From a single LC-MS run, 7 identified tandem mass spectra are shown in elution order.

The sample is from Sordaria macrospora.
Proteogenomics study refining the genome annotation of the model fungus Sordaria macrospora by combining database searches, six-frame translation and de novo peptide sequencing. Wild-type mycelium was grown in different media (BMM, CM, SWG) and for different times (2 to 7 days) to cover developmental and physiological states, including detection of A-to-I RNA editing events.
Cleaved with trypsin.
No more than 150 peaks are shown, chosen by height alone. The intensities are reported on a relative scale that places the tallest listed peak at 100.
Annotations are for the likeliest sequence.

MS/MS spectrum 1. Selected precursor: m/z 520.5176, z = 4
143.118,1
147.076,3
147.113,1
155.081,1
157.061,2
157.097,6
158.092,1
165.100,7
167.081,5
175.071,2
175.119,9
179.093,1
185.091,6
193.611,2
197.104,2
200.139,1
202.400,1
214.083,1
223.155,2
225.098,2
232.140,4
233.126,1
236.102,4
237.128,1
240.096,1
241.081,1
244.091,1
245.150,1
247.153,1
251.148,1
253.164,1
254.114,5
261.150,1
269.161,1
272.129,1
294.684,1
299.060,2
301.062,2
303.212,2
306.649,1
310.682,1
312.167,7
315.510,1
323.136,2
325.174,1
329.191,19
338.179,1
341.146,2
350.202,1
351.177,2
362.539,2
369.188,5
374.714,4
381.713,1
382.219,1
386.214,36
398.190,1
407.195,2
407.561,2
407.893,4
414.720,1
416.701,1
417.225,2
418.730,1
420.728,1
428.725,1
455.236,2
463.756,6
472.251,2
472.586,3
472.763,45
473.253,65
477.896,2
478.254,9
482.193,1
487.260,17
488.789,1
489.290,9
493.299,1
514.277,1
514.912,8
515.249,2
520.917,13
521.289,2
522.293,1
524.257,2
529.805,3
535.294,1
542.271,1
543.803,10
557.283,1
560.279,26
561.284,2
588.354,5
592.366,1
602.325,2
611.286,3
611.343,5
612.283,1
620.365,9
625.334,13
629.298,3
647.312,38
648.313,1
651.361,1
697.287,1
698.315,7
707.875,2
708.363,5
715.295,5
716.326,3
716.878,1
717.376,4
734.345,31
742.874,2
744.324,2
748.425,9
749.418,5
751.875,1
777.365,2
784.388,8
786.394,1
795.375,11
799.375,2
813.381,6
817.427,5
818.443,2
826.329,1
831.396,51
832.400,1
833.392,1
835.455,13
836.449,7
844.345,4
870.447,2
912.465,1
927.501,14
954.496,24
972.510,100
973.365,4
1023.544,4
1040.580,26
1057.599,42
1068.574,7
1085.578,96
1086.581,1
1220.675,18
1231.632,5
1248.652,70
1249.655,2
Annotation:
- y1, 175.119
- y2, 232.140
- y3, 329.191
- y3²⁺, 165.100
- y4, 386.214
- y4²⁺, 193.611
- y5, 473.253
- y5²⁺, 237.128
- y6, 560.279
- y7, 647.312
- y8, 734.345
- y9, 831.396
- b4²⁺, 261.150
- b5, 620.365
- b5²⁺, 310.682
- b6, 748.425
- b6²⁺, 374.714
- b7, 835.455
- b8, 972.510
- b9³⁺, 362.539
- b10, 1248.652
- b12²⁺, 716.878
- b12³⁺, 478.254
- y1-NH3, 158.092
- y3-NH3, 312.167
- y4-NH3, 369.188
- y5-H2O, 455.236
- y6-H2O, 542.271
- y6-NH3²⁺, 272.129
- y7-H2O, 629.298
- y8-H2O, 716.326
- y9-H2O, 813.381
- y9-H2O²⁺, 407.195
- b2-NH3, 253.164
- b8-H2O, 954.496
- b9-NH3, 1068.574
- b10-NH3, 1231.632
- b12-H2O²⁺, 707.875
- b12-NH3²⁺, 708.363
- b13-NH3²⁺, 751.875
- a5, 592.366
- SS-CO internal, 147.076
- GP internal, 155.081
- SS-H2O internal, 157.061
- PS-CO internal, 157.097
- PS-H2O internal, 167.081
- SS internal, 175.071
- PS internal, 185.091
- SH-CO internal, 197.104
- HL-CO internal, 223.155
- SH internal, 225.098
- HL internal, 251.148
- NHV internal, 351.177
- y6 isotope, 561.284
- y7 isotope, 648.313
- y9 isotope, 832.400
- b10 isotope, 1249.655
Peptide call: LRNHVQSHLYPSSSSGPGR
Certainty: 0.99

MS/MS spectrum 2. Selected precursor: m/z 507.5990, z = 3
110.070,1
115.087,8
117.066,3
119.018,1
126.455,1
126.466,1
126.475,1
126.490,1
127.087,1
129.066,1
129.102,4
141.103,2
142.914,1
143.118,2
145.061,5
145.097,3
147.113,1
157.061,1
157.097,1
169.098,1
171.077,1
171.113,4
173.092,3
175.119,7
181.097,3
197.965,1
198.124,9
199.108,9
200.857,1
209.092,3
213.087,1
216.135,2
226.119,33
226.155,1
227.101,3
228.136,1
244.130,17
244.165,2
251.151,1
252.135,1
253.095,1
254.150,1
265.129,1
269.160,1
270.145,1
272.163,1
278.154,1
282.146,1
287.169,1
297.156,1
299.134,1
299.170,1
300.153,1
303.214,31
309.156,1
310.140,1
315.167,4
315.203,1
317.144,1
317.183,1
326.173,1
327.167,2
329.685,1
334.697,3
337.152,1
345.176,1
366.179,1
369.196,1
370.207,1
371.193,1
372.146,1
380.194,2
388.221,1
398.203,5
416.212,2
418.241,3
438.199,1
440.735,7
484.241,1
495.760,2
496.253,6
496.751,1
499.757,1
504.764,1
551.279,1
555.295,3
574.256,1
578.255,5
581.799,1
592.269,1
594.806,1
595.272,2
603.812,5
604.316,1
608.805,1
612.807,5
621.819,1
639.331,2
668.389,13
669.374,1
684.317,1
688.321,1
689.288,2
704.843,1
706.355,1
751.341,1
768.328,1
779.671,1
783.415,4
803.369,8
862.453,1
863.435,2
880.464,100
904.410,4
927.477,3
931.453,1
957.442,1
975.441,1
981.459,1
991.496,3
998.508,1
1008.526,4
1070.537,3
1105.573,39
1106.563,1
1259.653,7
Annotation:
- y1, 175.119
- y2, 303.214
- y3, 418.241
- y4, 555.295
- y4²⁺, 278.154
- y5, 668.389
- y5²⁺, 334.697
- y6, 783.415
- y7, 880.464
- y7²⁺, 440.735
- y8, 1008.526
- y8²⁺, 504.764
- y9, 1105.573
- y10²⁺, 603.812
- y11²⁺, 639.331
- b2, 145.061
- b3, 244.130
- b4, 315.167
- b5, 416.212
- y7-H2O, 862.453
- y7-NH3, 863.435
- y8-NH3, 991.496
- y8-H2O²⁺, 495.760
- y8-NH3²⁺, 496.253
- y10-H2O²⁺, 594.806
- y11-H2O, 1259.653
- b3-H2O, 226.119
- b4-H2O, 297.156
- b5-H2O, 398.203
- a2, 117.066
- a3, 216.135
- a5, 388.221
- GV-CO internal, 129.102
- VA-CO internal, 143.118
- AT-CO internal, 145.097
- GV internal, 157.097
- VA internal, 171.113
- AT internal, 173.092
- TP-H2O internal, 181.097
- TP internal, 199.108
- PD internal, 213.087
- GVA internal, 228.136
- LH internal, 251.151
- ATP-H2O internal, 252.135
- HD internal, 253.095
- VAT-H2O internal, 254.150
- ATP internal, 270.145
- VAT internal, 272.163
- TPQ-H2O internal, 309.156
- PDL internal, 326.173
- TPQ internal, 327.167
- DLH internal, 366.179
- PQPD internal, 438.199
- PQPDL internal, 551.279
- PDLHD internal, 578.255
- PDLHDK internal, 706.355
- H immonium, 110.070
- y8-NH3²⁺ isotope, 496.751
- y10²⁺ isotope, 604.316
Peptide call: SGVATPQPDLHDKR
Certainty: 0.99

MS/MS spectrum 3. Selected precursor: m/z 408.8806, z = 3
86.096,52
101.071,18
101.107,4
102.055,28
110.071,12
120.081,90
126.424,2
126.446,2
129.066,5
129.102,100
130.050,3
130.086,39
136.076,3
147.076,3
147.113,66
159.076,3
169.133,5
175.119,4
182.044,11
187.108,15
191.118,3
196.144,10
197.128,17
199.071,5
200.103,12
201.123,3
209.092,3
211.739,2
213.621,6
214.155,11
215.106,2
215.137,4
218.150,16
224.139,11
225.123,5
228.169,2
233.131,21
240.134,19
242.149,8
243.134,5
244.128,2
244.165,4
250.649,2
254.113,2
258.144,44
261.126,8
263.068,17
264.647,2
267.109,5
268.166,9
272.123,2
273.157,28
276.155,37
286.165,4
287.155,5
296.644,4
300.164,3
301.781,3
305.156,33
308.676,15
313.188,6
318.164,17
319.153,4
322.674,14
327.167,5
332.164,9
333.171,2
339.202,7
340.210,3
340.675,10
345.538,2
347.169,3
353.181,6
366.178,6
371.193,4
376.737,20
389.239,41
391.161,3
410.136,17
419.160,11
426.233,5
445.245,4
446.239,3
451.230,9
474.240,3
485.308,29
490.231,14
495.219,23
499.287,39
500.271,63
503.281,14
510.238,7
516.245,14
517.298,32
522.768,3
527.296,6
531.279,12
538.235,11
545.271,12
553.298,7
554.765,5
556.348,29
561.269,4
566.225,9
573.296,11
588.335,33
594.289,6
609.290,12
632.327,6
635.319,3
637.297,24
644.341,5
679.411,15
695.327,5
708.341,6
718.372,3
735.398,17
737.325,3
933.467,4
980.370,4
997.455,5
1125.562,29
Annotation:
- y1, 147.113
- y2, 276.155
- y3, 389.239
- y4, 517.298
- y5, 588.335
- y6, 735.398
- y8, 997.455
- y9, 1125.562
- b2, 228.169
- b4, 490.231
- b5, 637.297
- b5²⁺, 319.153
- b6, 708.341
- y1-H2O, 129.102
- y1-NH3, 130.086
- y2-H2O, 258.144
- y4-H2O, 499.287
- y4-NH3, 500.271
- y6-NH3, 718.372
- y8-CH4SO, 933.467
- y9-NH3²⁺, 554.765
- b4-CH4SO, 426.233
- b6-CH4SO, 644.341
- AQ internal, 200.103
- QI-CO internal, 214.155
- IE-CO internal, 215.137
- IE-H2O internal, 225.123
- QI internal, 242.149
- IE internal, 243.134
- KD internal, 244.128
- DM(ox) internal, 263.068
- AQI internal, 313.188
- FAQ internal, 347.169
- QIE-H2O internal, 353.181
- QIE internal, 371.193
- KDM(ox) internal, 391.161
- DM(ox)F internal, 410.136
- KDM(ox)F internal, 538.235
- L/I immonium, 86.096
- Q immonium, 101.071
- K immonium, 101.107
- E immonium, 102.055
- F immonium, 120.081
Peptide call: VKDM(ox)FAQIEK
Certainty: 0.99
Likely interfering peptide: HEVEVEGLDAK/3 at m/z 409.21, with y2 218.150, b2 267.109, b3 366.178, b4 495.219, y5 503.281, b5 594.289, y6 632.327

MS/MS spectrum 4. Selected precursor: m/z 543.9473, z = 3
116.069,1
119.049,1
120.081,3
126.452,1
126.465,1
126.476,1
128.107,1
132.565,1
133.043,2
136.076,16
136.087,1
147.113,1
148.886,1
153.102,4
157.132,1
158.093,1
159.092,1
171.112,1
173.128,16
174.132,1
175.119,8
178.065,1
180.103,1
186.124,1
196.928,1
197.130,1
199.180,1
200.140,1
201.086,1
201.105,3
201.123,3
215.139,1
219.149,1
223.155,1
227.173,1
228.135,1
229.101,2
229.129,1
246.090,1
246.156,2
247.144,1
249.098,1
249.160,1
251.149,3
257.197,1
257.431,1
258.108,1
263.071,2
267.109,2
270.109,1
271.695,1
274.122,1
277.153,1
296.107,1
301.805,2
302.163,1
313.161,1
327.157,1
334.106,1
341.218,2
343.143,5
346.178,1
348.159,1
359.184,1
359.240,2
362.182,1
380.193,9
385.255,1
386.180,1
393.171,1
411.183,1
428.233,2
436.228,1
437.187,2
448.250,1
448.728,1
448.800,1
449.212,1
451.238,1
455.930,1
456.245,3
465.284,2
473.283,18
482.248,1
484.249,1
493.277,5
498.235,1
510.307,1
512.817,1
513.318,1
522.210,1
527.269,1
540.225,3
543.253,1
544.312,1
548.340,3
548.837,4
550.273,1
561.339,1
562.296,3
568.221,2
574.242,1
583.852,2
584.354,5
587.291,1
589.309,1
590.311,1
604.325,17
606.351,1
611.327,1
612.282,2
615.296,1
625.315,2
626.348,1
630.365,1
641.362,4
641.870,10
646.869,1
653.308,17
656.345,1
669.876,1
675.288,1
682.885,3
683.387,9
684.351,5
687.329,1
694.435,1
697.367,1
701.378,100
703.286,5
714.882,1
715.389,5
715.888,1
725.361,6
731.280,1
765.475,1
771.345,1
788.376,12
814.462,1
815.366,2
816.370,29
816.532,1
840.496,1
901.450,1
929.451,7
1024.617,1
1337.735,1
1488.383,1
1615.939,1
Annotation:
- y1, 175.119
- y2, 246.156
- y3, 359.240
- y4, 473.283
- y5, 604.325
- y6, 701.378
- y7, 814.462
- b3, 380.193
- b4, 493.277
- b4²⁺, 247.144
- b5, 653.308
- b5²⁺, 327.157
- b6, 816.370
- b7, 929.451
- y1-NH3, 158.093
- y2-NH3, 229.129
- y6-NH3, 684.351
- b3-H2O, 362.182
- a2, 215.139
- a4, 465.284
- a5, 625.315
- a6, 788.376
- NL-CO internal, 200.140
- PM-CO internal, 201.105
- HL-CO internal, 223.155
- NL internal, 228.135
- PM internal, 229.101
- MN internal, 246.090
- EH-H2O internal, 249.098
- YL-CO internal, 249.160
- HL internal, 251.149
- EH internal, 267.109
- LC(cam) internal, 274.122
- YL internal, 277.153
- PMN internal, 343.143
- HLC(cam) internal, 411.183
- LC(cam)Y internal, 437.187
- EHLC(cam) internal, 540.225
- LC(cam)YL internal, 550.273
- HLC(cam)Y internal, 574.242
- C(cam) immonium, 133.043
- Y immonium, 136.076
Peptide call: IEHLC(cam)YLPMNLAR
Certainty: 0.99

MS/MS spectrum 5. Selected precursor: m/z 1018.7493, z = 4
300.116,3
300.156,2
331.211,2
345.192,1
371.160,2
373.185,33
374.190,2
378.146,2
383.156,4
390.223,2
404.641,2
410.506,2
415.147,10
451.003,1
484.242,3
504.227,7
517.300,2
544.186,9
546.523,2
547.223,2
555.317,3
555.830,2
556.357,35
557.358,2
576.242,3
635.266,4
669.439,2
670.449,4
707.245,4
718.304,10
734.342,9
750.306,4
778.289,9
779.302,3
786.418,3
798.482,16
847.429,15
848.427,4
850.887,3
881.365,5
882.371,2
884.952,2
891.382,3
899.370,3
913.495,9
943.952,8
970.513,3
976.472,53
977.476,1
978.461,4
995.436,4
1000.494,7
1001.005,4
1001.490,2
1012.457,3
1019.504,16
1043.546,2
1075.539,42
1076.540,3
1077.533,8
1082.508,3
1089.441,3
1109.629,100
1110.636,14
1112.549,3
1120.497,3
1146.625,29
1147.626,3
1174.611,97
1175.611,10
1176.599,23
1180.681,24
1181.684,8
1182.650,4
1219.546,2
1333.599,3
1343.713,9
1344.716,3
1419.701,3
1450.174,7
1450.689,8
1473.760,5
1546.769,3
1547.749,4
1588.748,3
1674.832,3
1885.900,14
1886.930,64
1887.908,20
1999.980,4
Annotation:
- y3, 331.211
- y5, 556.357
- y6, 669.439
- y7, 798.482
- y8, 913.495
- y10, 1109.629
- y10²⁺, 555.317
- y11, 1180.681
- y12, 1343.713
- y15, 1674.832
- y17, 1886.930
- y17²⁺, 943.952
- y18, 1999.980
- y18²⁺, 1000.494
- b6, 734.342
- b7, 847.429
- b8, 976.472
- b9, 1075.539
- b10, 1174.611
- b13, 1546.769
- b4-NH3, 547.223
- PDS internal, 300.116
- ELG internal, 300.156
- PFQ internal, 373.185
- PDSD internal, 415.147
- PFQM internal, 504.227
- PDSDE internal, 544.186
- PFQMM internal, 635.266
- PFQ internal isotope, 374.190
- y5 isotope, 557.358
- b7 isotope, 848.427
- b8 isotope, 977.476
- y18²⁺ isotope, 1001.005
- b9 isotope, 1076.540
- y10 isotope, 1110.636
- b10 isotope, 1175.611
- y11 isotope, 1181.684
- y12 isotope, 1344.716
Peptide call: YRDELGIEVVPFQMMTYLPDSDEYAPVDEIPKGVR
Certainty: 0.99

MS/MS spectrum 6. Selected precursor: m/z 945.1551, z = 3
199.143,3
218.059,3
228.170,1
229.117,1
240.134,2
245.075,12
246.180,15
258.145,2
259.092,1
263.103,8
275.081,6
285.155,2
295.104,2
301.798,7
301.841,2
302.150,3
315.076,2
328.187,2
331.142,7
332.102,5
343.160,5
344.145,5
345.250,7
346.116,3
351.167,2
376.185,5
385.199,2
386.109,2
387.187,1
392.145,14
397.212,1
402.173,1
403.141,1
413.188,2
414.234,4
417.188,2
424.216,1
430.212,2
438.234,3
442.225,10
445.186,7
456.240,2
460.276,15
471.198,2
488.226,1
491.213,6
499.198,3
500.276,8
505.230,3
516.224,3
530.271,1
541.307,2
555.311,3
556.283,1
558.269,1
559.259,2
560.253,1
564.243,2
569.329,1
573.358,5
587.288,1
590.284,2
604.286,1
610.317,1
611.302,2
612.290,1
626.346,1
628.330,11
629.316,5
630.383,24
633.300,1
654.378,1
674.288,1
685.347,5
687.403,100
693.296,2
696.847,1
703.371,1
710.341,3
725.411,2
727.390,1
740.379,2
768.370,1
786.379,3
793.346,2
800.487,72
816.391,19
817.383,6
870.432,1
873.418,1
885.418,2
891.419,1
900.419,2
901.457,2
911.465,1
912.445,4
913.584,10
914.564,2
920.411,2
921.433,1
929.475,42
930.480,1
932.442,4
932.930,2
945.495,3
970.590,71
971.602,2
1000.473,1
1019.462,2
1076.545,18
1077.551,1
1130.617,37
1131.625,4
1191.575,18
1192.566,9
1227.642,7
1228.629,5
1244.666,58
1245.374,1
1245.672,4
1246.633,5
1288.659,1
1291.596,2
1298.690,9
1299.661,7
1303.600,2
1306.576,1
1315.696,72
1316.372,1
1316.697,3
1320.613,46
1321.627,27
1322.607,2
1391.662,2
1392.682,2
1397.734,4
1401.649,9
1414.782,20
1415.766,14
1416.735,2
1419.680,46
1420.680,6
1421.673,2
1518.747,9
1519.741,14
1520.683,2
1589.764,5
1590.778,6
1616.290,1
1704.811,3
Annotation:
- y2, 246.180
- y3, 345.250
- y4, 460.276
- y5, 573.358
- y6, 630.383
- y7, 687.403
- y8, 800.487
- y9, 913.584
- y10, 970.590
- y11, 1130.617
- y12, 1244.666
- y13, 1315.696
- y14, 1414.782
- y24²⁺, 1288.659
- b2, 258.145
- b3, 387.187
- b4, 500.276
- b5, 628.330
- b6, 685.347
- b7, 816.391
- b8, 929.475
- b9, 1076.545
- b10, 1191.575
- b11, 1320.613
- b12, 1419.680
- b12²⁺, 710.341
- b13, 1518.747
- b14, 1589.764
- b16²⁺, 932.442
- y2-H2O, 228.170
- y12-NH3, 1227.642
- y13-NH3, 1298.690
- y14-NH3, 1397.734
- b2-H2O, 240.134
- b5-H2O, 610.317
- b5-NH3, 611.302
- b8-H2O, 911.465
- b8-NH3, 912.445
- b8-H2O²⁺, 456.240
- b10-H2O²⁺, 587.288
- b11-NH3, 1303.600
- VV internal, 199.143
- C(cam)G internal, 218.059
- EV internal, 229.117
- DE internal, 245.075
- EE internal, 259.092
- FD internal, 263.103
- NC(cam) internal, 275.081
- VAN internal, 285.155
- GMI internal, 302.150
- EVV internal, 328.187
- C(cam)GL internal, 331.142
- NC(cam)G internal, 332.102
- GGLD internal, 343.160
- DEV internal, 344.145
- ANC(cam) internal, 346.116
- IFD internal, 376.185
- FDE internal, 392.145
- ANC(cam)G internal, 403.141
- LQGM internal, 430.212
- VANC(cam) internal, 445.186
- FDEV internal, 491.213
- IFDE internal, 505.230
- b8 isotope, 930.480
- y10 isotope, 971.602
- b9 isotope, 1077.551
- y11 isotope, 1131.625
- y12 isotope, 1245.672
- y13 isotope, 1316.697
- b11 isotope, 1321.627
- b12 isotope, 1420.680
- b12 2nd isotope, 1421.673
- b13 isotope, 1519.741
- b14 isotope, 1590.778
Peptide call: KEELQGMIFDEVVANC(cam)GLLGGLDVVK
Certainty: 0.99

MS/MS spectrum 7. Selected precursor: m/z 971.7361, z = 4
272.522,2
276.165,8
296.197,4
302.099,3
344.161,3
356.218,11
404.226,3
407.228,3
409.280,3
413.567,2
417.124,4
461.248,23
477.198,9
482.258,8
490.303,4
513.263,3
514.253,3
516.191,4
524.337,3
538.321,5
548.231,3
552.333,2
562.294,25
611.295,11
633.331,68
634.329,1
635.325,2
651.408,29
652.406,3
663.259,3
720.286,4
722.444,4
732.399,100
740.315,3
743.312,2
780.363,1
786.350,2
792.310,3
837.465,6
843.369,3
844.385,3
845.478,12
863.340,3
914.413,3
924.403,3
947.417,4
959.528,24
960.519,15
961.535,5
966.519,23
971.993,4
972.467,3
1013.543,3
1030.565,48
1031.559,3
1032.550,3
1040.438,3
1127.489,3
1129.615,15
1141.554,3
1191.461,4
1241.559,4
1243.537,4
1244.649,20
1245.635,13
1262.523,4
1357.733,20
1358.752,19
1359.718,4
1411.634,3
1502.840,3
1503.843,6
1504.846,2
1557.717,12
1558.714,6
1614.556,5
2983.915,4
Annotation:
- y2, 276.165
- y3, 404.226
- y4, 461.248
- y5, 562.294
- y6, 633.331
- y7, 732.399
- y8, 845.478
- y9, 959.528
- y10, 1030.565
- y11, 1129.615
- y12, 1244.649
- y13, 1357.733
- b3, 356.218
- b5, 552.333
- b6, 651.408
- b7, 722.444
- b8, 837.465
- b9, 966.519
- y10-NH3, 1013.543
- PVV internal, 296.197
- DAD internal, 302.099
- DDEG internal, 417.124
- PTYD internal, 477.198
- PVVAD internal, 482.258
- PTYDA internal, 548.231
- PTYDAD internal, 663.259
- y6 isotope, 634.329
- b6 isotope, 652.406
- y10 isotope, 1031.559
Peptide call: IIEPVVADEPTYDADGNLVDDEGVLDVANIVATGQTR
Certainty: 0.99